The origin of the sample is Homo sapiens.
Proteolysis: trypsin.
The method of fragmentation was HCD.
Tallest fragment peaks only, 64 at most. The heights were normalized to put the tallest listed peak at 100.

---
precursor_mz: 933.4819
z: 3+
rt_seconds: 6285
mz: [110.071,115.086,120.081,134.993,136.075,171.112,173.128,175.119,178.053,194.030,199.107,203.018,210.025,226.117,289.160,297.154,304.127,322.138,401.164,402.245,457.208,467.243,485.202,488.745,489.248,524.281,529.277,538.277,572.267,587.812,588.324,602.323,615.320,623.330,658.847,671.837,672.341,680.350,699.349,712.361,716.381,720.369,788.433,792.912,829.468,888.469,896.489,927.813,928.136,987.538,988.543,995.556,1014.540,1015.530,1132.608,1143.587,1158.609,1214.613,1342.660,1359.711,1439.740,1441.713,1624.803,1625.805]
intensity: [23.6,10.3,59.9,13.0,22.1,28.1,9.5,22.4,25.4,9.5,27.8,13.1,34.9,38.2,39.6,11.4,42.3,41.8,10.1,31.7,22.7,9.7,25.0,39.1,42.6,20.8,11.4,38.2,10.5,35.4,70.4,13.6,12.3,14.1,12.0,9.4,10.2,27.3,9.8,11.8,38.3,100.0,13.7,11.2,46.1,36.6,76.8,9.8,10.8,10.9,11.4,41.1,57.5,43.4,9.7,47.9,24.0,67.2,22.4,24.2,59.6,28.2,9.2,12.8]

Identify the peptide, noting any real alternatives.
(+43.01)-TPSDKPVAHVVANPQAEGQLQWLNR
Reliability: confident

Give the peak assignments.
110.071 = imm. H; 171.112 = int(VA); 175.119 = y1; 226.117 = int(PQ); 289.160 = y2; 297.154 = int(PQA); 402.245 = y3; 488.745 = b9++; 489.248 = b9++ isotope; 529.277 = b10-H2O++; 538.277 = b10++; 572.267 = b5; 587.812 = b11++; 588.324 = y4; 623.330 = b12++; 671.837 = y11++; 672.341 = y11++ isotope; 680.350 = b13++; 699.349 = y5-NH3; 716.381 = y5; 720.369 = y12++; 792.912 = b15++; 829.468 = y6; 927.813 = p-NH3+++; 1014.540 = y8; 1143.587 = y9; 1214.613 = y10; 1342.660 = y11; 1359.711 = b13; 1439.740 = y12; 1624.803 = y14; 1625.805 = y14 isotope

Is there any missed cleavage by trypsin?
Missed sites: 0.

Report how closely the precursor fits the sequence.
With a calculated m/z of 933.4826, the error comes to -0.8 ppm.

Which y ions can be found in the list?
y1, y2, y3, y4, y5, y6, y8, y9, y10, y11, y12 and y14.

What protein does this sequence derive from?
Tumor necrosis factor (TNF, P01375), residues 83 to 107.